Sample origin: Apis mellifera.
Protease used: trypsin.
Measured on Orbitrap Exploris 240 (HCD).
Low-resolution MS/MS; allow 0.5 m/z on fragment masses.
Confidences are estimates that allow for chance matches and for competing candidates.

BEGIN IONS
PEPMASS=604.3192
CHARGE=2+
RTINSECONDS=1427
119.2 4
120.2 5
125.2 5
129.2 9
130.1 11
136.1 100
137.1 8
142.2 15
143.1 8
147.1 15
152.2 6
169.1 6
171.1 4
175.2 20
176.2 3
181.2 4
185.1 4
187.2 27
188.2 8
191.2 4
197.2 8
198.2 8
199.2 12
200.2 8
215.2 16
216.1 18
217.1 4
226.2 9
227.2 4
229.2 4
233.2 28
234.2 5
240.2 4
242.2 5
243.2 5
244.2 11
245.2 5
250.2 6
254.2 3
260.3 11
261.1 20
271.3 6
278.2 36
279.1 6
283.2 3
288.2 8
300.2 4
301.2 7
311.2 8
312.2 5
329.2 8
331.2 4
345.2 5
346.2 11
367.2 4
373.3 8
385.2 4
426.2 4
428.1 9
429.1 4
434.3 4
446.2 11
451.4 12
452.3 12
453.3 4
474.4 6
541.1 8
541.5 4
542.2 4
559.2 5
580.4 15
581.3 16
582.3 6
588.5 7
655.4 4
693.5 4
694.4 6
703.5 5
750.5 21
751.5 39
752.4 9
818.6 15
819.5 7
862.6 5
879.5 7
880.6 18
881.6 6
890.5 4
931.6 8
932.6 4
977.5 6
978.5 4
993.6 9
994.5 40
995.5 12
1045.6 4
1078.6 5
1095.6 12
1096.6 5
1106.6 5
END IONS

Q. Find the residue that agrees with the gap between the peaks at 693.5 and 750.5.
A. The difference is 57.0, which corresponds to glycine (G), residue mass 57.0.

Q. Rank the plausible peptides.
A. LTNEGIEYLR - 99%

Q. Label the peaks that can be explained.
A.
m/z 136.1: imm. Y
m/z 175.2: y1
m/z 187.2: a2
m/z 197.2: b2-H2O
m/z 215.2: b2
m/z 271.3: y2-NH3
m/z 288.2: y2
m/z 301.2: a3
m/z 311.2: b3-H2O
m/z 329.2: b3
m/z 451.4: y3
m/z 580.4: y4
m/z 693.5: y5
m/z 750.5: y6
m/z 862.6: y7-NH3
m/z 879.5: y7
m/z 993.6: y8

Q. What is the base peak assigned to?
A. m/z 136.1 corresponds to imm. Y, i.e. the immonium ion of tyrosine.

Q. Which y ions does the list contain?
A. y1, y2, y3, y4, y5, y6, y7 and y8.